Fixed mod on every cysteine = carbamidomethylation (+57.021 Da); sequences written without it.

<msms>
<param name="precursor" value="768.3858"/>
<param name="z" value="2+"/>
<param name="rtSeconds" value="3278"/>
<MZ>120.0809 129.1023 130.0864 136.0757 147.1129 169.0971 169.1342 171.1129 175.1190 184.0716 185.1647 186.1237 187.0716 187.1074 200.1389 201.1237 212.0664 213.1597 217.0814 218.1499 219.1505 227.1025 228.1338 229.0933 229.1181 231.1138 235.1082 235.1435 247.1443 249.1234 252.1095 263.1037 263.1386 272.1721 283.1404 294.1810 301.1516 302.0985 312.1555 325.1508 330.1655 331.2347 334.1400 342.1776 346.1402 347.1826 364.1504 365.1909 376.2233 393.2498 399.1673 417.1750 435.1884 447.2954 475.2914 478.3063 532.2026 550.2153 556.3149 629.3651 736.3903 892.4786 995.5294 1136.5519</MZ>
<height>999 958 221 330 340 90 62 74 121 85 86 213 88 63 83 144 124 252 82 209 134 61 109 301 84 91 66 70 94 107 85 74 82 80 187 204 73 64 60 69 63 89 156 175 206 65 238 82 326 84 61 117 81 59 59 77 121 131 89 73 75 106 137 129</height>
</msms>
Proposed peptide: VDGKDEGVEEFLAK, 0.99
PTMs: none
Calculated monoisotopic mass: 1534.7515 Da
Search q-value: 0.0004
Protein: Isoleucine--tRNA ligase (ileS, Q73JB2)
Residues: 706-719
Protein's organism: Treponema denticola
Precursor neutral mass: 1534.757 Da
Order taken from the database: V1-K4, D5-E6, G7-V8
Peak assignments: 120.0809 immonium F, 129.1023 y1-18, 147.1129 y1, 130.0864 y1-17, 218.1499 y2, 201.1237 y2-17, 1136.5519 y10, 892.4786 y8, 331.2347 y3, 200.1389 y2-18, 478.3063 y4, 736.3903 y6, 301.1516 internal DGK, 302.0985 internal DEG, 187.1074 a2

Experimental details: Source organism: Treponema denticola ATCC 35405. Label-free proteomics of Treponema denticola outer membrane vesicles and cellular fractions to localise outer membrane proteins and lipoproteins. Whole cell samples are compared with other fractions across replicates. For digestion, trypsin was used. Spectra from Q Exactive.